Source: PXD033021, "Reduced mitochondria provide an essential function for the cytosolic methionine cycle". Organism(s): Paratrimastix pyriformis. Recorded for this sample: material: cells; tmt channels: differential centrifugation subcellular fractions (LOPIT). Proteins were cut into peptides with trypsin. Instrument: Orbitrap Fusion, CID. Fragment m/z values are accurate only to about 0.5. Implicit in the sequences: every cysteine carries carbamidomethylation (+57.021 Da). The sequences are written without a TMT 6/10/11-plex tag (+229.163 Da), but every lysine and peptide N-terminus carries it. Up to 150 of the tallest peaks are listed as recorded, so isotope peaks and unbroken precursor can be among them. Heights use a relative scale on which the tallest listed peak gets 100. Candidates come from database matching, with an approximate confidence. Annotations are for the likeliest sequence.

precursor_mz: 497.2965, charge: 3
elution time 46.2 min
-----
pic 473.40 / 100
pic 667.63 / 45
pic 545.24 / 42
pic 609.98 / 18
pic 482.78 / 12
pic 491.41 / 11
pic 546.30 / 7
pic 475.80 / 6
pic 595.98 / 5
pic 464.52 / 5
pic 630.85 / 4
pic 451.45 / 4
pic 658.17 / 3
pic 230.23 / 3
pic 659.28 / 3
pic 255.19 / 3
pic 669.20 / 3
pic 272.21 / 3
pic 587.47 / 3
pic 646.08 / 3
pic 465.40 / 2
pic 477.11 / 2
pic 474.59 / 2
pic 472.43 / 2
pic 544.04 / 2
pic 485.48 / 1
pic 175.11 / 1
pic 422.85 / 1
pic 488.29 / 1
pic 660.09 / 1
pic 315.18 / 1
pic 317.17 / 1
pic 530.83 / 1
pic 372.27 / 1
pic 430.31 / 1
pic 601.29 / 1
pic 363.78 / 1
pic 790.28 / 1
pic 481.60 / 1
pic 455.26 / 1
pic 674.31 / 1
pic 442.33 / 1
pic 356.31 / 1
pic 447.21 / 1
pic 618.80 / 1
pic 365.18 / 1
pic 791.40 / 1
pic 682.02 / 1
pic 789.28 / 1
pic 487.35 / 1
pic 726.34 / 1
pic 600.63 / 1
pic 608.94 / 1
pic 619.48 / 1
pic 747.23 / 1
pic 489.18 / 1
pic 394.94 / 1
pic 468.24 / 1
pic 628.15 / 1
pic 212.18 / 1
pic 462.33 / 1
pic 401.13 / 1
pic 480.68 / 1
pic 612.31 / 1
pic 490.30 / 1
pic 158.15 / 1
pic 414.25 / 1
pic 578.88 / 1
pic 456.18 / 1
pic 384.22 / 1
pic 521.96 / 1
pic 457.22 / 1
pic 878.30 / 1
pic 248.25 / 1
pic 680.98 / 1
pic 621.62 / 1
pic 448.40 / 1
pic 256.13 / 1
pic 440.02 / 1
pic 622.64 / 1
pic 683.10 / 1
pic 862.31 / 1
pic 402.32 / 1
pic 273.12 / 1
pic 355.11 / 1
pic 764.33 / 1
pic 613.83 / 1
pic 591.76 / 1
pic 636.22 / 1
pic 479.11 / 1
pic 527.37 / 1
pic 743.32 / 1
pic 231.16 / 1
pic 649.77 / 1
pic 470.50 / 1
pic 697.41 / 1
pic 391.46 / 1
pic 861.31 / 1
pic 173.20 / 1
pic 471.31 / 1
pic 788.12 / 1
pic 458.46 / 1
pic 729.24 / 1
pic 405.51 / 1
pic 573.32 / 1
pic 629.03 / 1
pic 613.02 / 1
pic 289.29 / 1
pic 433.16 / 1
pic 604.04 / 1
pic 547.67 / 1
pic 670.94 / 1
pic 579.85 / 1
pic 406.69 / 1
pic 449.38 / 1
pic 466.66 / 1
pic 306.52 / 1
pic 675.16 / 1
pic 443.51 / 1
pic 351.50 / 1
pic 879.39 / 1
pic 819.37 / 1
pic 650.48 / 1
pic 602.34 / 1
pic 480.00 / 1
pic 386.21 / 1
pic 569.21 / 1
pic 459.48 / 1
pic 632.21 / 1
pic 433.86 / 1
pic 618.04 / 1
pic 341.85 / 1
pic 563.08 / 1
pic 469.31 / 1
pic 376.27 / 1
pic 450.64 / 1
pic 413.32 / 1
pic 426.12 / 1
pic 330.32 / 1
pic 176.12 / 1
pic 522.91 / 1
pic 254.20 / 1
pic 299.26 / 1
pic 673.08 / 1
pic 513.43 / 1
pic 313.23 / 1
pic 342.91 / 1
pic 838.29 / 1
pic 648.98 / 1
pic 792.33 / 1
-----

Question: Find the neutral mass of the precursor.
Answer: 1488.868 Da, the result of (m/z minus 1.00728) times 3.

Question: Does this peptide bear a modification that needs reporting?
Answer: No modification to report.

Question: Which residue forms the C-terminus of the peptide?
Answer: R (arginine).

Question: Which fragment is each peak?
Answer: 272.21 [y2 +PR] | 473.40 [y6²⁺] | 587.47 [y8²⁺ +LD] | 545.24 [b3 +SLD] | 609.98 [b7²⁺] | 255.19 [y2-NH3] | 491.41 [prec-H2O³⁺] | 546.30 [b3 isotope]

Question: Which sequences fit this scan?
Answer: SLDTTNKPR - 0.99